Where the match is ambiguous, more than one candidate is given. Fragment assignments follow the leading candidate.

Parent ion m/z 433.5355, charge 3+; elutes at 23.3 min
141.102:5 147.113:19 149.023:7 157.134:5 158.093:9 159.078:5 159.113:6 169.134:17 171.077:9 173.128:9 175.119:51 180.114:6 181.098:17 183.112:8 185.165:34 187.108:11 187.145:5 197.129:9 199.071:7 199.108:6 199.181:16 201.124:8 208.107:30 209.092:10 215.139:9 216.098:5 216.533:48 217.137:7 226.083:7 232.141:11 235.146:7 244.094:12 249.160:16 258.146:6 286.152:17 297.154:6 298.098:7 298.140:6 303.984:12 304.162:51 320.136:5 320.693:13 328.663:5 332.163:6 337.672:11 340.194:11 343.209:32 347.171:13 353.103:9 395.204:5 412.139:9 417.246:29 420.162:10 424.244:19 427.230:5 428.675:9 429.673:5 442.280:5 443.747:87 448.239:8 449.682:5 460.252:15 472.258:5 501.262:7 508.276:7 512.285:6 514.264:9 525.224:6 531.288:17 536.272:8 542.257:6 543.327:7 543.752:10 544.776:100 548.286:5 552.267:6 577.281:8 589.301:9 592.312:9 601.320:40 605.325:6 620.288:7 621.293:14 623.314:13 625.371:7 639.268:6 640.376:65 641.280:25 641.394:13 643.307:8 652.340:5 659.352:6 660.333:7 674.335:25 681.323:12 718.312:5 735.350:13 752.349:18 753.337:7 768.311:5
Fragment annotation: 175.12 y1 +R | 304.16 y2 +E | 417.25 y3 +I | 531.29 y4 +N | 660.33 y5 +E | 412.14 b3 +NC(+57.02)H | 525.22 b4 +L | 639.27 b5 +N | 320.14 b5²⁺ | 768.31 b6 +E | 158.09 y1-NH3 | 286.15 y2-H2O | 514.26 y4-NH3 | 643.31 y5-NH3
Potential peptides:
1) NC(+57.02)HLNENIER (firm, 99%)
Modified residues: carbamidomethylation on C2 | Molecular formula: C51H83N19O19S | Bond coverage: 7 of 9 | Protein: Isopentenyl-diphosphate Delta-isomerase 1 (IDI1, Q1LZ95) | Species: Bos taurus | Observed mass: 1297.585 Da | Order not fixed by the main ion series: N1-H3

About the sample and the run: The sample comes from Bos taurus. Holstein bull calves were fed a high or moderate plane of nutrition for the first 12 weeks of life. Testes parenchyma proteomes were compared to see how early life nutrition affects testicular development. Sample conditions: material: testes parenchyma. Protein digestion was performed with trypsin. The spectra come from Q Exactive, and fragmentation was by HCD.